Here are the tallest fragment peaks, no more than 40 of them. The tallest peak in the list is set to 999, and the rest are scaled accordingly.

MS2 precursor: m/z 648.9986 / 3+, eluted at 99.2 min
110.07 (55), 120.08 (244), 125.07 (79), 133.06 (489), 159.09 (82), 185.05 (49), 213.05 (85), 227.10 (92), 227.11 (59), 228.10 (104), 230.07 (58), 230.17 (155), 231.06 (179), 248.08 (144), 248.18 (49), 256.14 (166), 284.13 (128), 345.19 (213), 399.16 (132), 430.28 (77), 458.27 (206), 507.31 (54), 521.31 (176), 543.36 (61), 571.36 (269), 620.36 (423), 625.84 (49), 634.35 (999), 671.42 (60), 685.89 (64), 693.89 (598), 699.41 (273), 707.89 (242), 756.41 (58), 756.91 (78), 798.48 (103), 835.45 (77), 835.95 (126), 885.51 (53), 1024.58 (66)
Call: (+229.16)-DLLQVSRPEFPWDN
Assignment confidence: 99%
Error: -10.5 ppm | Share of listed intensity explained: 73% | Backbone bonds with an ion: 12 of 13 | From protein: Proenkephalin-A (Penk, P22005) | Protein positions: 67-80 | Protein's organism: Mus musculus | Observed mass: 1943.974 Da | Termini: one end was not made by the enzyme | Order not shown by the fragments: P8-E9
Ions assigned: 120.08 imm(F), 133.06 y1, 159.09 imm(W), 227.10 int. PE, 230.07 y2-H2O, 230.17 cleaved tag, 231.06 y2-NH3, 248.08 y2, 256.14 int. PW-CO, 284.13 int. PW, 345.19 b1, 399.16 int. PWD, 430.28 a2, 458.27 b2, 521.31 b7²⁺, 543.36 a3, 571.36 b3, 625.84 b9-NH3²⁺, 634.35 b9²⁺, 671.42 a4, 699.41 b4, 707.89 b10²⁺, 756.41 b11²⁺, 756.91 b11²⁺ iso1, 798.48 b5, 885.51 b6, 1024.58 b7-NH3

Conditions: This one is from Mus musculus. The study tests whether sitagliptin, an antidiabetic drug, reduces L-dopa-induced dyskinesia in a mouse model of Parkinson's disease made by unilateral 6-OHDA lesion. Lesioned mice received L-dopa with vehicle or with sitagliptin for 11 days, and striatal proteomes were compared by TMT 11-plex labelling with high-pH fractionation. Sample conditions: run type: fraction series; material: striatum; mixed conditions: vehicle + L-dopa and sitagliptin + L-dopa; fraction: fraction 03. Cleavage enzyme: trypsin. Note that the data were acquired on Orbitrap Exploris 240 with HCD fragmentation.